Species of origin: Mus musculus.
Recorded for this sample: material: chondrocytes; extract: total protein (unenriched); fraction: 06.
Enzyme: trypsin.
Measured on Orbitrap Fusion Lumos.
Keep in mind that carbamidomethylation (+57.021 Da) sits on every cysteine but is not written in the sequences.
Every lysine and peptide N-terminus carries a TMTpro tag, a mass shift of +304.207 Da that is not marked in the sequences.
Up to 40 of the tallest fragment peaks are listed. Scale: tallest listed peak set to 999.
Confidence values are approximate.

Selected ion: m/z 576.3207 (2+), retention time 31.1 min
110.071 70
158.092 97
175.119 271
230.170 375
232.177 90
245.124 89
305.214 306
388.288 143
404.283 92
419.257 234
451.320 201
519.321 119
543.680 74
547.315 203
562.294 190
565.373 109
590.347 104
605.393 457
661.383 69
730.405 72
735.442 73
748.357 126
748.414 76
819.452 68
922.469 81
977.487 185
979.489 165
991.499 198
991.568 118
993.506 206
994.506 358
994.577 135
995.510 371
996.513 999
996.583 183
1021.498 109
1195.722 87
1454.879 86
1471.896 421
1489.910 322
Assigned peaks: 158.09 y1-NH3; 175.12 y1; 245.12 y2-NH3; 305.21 cleaved tag; 404.28 b1; 562.29 y6; 590.35 b3; 661.38 b4; 730.41 b5-H2O; 748.36 y8; 748.41 b5; 819.45 b6
Best match: VGEASAASR [very high]
Modifications: only the fixed ones | Monoisotopic mass: 1150.6267 Da | Precursor error: +0.1 ppm | Bonds covered: 6 of 8 | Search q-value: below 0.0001